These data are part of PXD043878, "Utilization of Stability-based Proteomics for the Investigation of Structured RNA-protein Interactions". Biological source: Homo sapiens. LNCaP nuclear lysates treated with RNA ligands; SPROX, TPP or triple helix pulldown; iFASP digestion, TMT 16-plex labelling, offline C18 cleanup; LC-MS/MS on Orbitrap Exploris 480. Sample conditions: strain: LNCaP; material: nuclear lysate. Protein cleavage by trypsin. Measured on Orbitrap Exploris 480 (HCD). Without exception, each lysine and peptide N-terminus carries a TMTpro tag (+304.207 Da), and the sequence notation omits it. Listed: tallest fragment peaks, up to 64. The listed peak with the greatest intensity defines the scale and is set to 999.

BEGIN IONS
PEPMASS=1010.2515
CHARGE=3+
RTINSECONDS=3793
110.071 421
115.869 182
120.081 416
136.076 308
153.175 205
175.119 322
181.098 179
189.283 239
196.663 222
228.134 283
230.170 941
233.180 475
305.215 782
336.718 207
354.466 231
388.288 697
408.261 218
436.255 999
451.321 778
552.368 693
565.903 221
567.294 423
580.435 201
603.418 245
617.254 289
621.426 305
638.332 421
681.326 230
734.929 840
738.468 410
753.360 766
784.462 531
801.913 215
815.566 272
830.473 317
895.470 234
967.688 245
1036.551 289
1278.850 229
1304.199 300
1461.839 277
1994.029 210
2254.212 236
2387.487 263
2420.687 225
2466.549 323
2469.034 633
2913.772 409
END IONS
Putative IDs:
* MMAN(deam)GILKVPAINVNDSVTK, probability 0.99
Formula: C115[13C]21H233N27[15N]6O38S2; Calculated mass: 3027.7282 Da; Precursor error: +1.5 ppm; Backbone bonds with an ion: 10 of 19; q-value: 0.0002; Taxon: Homo sapiens; Order not fixed by the main ion series: G5-L7, P10-D16, S17-V18
Ion assignments: {"305.215": "whole tag", "408.261": "a1", "436.255": "b1", "451.321": "y1", "552.368": "y2", "567.294": "b2", "638.332": "b3", "734.929": "b8^2+", "738.468": "y4", "753.360": "b4", "784.462": "b9^2+", "1036.551": "b7"}